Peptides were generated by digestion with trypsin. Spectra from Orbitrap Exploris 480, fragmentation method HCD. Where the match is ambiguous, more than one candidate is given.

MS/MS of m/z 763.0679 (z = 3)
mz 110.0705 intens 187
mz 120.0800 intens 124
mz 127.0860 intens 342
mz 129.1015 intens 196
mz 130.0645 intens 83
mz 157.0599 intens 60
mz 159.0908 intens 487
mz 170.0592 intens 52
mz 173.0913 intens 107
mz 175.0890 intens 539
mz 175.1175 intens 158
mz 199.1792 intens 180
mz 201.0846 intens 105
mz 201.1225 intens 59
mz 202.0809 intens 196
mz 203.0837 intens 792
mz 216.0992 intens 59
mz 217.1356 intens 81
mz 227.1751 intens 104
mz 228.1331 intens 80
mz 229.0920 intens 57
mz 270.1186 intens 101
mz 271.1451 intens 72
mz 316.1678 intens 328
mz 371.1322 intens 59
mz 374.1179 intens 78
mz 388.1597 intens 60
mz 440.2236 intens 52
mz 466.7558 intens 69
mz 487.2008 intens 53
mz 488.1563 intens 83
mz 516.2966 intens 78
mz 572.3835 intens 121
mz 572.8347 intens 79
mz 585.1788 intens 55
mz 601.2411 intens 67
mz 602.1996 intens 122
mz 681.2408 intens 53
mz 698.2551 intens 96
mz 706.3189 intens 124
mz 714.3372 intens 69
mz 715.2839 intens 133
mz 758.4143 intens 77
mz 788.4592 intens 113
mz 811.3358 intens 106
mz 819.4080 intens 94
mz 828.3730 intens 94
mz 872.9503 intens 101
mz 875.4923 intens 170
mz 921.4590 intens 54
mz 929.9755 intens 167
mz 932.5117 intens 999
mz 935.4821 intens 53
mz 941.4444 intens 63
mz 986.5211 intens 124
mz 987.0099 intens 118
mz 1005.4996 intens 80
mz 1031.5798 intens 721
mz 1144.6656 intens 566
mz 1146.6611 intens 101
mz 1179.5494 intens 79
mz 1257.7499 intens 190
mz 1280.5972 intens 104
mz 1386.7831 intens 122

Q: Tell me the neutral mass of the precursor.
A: The value is 2286.182 Da, the product of (m/z − 1.00728) and 3.

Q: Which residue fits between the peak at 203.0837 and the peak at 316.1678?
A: The separation is 113.0841, consistent with leucine or isoleucine (L/I) at residue mass 113.0841.

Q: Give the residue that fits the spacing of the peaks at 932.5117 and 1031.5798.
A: Spacing 99.0681 -> valine (V), residue mass 99.0684.

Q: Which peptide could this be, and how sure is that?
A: AMILNNDEEIIVGSSEGKIVR, 0.99

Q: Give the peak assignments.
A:
175.0890 a2
175.1175 y1
199.1792 internal IL-CO
203.0837 b2
227.1751 internal IL
228.1331 internal LN
229.0920 internal NN
316.1678 b3
374.1179 internal DEE
466.7558 y9^2
487.2008 internal DEEI
488.1563 internal NDEE
516.2966 y10^2
572.3835 y5
572.8347 y11^2
758.4143 y14^2
788.4592 y7
872.9503 y16^2
875.4923 y8
921.4590 y17-NH3^2
929.9755 y17^2
932.5117 y9
986.5211 y18^2
1031.5798 y10
1144.6656 y11
1257.7499 y12
1386.7831 y13

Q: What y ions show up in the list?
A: y1, y5, y7, y8, y9, y10, y11, y12, y13, y14, y16, y17 and y18.

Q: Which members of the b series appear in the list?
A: b2 and b3.

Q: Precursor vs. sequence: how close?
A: Error -3.1 ppm vs. calculated m/z 763.0703.